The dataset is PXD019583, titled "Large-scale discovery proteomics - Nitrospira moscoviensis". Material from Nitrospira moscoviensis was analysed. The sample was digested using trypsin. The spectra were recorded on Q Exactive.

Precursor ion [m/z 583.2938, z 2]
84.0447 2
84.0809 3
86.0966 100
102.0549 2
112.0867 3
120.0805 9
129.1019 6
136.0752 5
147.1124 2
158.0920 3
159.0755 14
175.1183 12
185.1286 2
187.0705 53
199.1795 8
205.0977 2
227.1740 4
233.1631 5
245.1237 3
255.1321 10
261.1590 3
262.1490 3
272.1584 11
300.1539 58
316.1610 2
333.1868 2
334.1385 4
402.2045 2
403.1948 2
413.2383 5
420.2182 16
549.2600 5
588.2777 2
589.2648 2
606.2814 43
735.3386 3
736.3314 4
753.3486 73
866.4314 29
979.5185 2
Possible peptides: {"DALLFGESASR": "99%"}
Mods: none
Formula: C50H80N14O18
Calculated monoisotopic mass: 1164.5775 Da
Error: -3.8 ppm
Matched intensity: 93%
Backbone bonds with an ion: 9 of 10
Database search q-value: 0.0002
Protein match: Phosphoribosylformylglycinamidine synthase subunit PurL (purL, A0A0K2G9U4)
Residues: 663-673
Species: Nitrospira moscoviensis
Precursor neutral mass: 1164.573 Da
Stretches of unproven order: D1-A2
Peak annotations: 84.0447: imm. E-H2O; 86.0966: imm. L/I; 102.0549: imm. E; 112.0867: imm. R-NH3; 120.0805: imm. F; 158.0920: y1-NH3; 159.0755: a2; 175.1183: y1; 185.1286: int. AL; 187.0705: b2; 199.1795: int. LL-CO; 205.0977: int. FG; 227.1740: int. LL; 233.1631: int. LF-CO; 245.1237: y2-NH3; 261.1590: int. LF; 262.1490: y2; 272.1584: a3; 300.1539: b3; 316.1610: y3-NH3; 333.1868: y3; 334.1385: int. FGE; 402.2045: y4-H2O; 403.1948: y4-NH3; 413.2383: b4; 420.2182: y4; 549.2600: y5; 606.2814: y6; 735.3386: y7-H2O; 753.3486: y7; 866.4314: y8; 979.5185: y9